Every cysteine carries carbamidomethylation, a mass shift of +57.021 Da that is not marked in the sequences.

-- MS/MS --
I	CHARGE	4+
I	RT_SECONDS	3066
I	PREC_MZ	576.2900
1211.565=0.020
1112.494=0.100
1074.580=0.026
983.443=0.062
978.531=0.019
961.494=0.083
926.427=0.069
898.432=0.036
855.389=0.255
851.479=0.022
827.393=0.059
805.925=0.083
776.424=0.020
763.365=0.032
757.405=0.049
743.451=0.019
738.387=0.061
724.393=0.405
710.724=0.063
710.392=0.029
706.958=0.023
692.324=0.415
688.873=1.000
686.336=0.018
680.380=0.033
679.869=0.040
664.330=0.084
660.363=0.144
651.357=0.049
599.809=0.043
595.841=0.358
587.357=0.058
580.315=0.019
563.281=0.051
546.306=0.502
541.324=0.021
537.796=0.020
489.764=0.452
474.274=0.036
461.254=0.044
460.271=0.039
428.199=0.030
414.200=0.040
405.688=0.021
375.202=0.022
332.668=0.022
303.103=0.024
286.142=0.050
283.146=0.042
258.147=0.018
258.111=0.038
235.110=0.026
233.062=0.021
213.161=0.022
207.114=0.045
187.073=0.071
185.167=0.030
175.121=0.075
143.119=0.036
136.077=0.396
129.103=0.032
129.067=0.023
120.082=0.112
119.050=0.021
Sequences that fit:
- RFVCEYAGEVLGFSEVQRR (confidence 0.90)
Chemical formula: C101H156N30O30S; Precursor mass error: -0.7 ppm; Protein: Histone-lysine N-methyltransferase SETMAR (SETMAR, Q53H47); Residues: 163-181; Taxon: Homo sapiens; Residues the ladder does not order: R1-C4, F13-R18
Peak assignments:
175.121	y1+
461.254	y7++
489.764	y8++
546.306	y9++
595.841	y10++
660.363	y11++
688.873	y12++
724.393	y13++
805.925	y14++
563.281	b4+
692.324	b5+
855.389	b6+
428.199	b6++
926.427	b7+
983.443	b8+
1112.494	b9+
1211.565	b10+
541.324	y4-NH3+
757.405	y6-NH3+
961.494	y8-NH3+
1074.580	y9-NH3+
537.796	y9-NH3++
651.357	y11-H2O++
679.869	y12-H2O++
664.330	a5+
827.393	a6+
898.432	a7+
129.067	int AG
185.167	int VL-CO
187.073	int GE
207.114	int YA-CO
213.161	int VL
235.110	int YA
258.111	int AGE
286.142	int GEV
120.082	imm F
136.077	imm Y

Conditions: Material from Homo sapiens was analysed. Fragmentation was carried out by HCD.